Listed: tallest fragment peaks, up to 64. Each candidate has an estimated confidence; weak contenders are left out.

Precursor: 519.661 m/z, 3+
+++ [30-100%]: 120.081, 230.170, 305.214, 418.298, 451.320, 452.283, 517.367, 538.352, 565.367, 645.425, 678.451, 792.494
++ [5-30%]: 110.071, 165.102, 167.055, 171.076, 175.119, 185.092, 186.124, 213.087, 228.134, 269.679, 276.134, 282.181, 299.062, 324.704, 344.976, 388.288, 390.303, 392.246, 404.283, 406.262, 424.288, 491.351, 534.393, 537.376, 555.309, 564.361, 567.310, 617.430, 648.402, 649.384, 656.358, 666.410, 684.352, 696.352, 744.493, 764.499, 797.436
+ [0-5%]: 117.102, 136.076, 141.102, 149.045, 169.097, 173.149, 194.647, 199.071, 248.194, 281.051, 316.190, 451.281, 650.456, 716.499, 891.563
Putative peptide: [TMTpro]-LVQVFQSK[TMTpro] [98%]
Elemental formula: C60[13C]14H123N13[15N]4O18
Calculated mass: 1555.9583 Da
Explained intensity: 48%
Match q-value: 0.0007
Source protein: Adenylate cyclase type 6 (ADCY6, O43306)
Residues: 122-129
Protein's organism: Homo sapiens
Neutral mass: 1555.961 Da
Order not shown by the fragments: none
Fragment annotation: 451.320 (y1), 538.352 (y2), 269.679 (y2++), 666.410 (y3), 418.298 (b1), 517.367 (b2), 645.425 (b3), 744.493 (b4), 891.563 (b5), 648.402 (y3-H2O), 649.384 (y3-NH3), 324.704 (y3-H2O++), 390.303 (a1), 617.430 (a3), 716.499 (a4), 228.134 (int VQ), 276.134 (int FQ), 120.081 (immonium F), 305.214 (whole tag)

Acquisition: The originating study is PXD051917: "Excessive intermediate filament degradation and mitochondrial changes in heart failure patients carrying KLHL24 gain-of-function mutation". In terms of species, the sample is from Homo sapiens. Cleaved with trypsin. Fragmentation by HCD; spectra measured on Orbitrap Exploris 480.